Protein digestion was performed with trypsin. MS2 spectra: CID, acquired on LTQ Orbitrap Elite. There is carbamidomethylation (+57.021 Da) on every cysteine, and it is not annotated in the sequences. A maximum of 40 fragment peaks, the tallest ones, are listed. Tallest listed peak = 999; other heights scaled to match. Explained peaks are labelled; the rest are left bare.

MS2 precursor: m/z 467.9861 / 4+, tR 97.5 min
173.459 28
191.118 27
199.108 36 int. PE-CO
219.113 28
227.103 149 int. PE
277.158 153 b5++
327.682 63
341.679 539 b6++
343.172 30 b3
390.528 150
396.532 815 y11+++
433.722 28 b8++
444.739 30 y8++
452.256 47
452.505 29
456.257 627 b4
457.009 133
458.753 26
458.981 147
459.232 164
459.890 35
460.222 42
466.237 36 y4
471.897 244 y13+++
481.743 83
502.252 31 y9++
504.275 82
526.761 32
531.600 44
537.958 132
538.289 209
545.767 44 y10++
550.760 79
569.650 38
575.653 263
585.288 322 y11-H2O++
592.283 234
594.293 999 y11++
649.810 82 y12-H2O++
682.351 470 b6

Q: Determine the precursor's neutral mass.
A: That works out to 1867.915 Da: (m/z − 1.00728) × 4.

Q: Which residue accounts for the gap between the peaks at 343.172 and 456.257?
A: The gap is 113.085, which matches leucine or isoleucine (L/I), residue mass 113.084.

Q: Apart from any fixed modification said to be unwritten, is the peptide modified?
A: No, nothing to report.

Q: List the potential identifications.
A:
- REGLPEPSDATHLFSGR	very high

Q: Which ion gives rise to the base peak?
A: m/z 594.293 is assigned as y11++, that is, the last 11 residues (PSDATHLFSGR), charge 2+.

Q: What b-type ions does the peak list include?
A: b3, b4, b5, b6 and b8.

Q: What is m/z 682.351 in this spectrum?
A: The ion b6 gives the peak at m/z 682.351; it corresponds to the first 6 residues (REGLPE), charge 1+.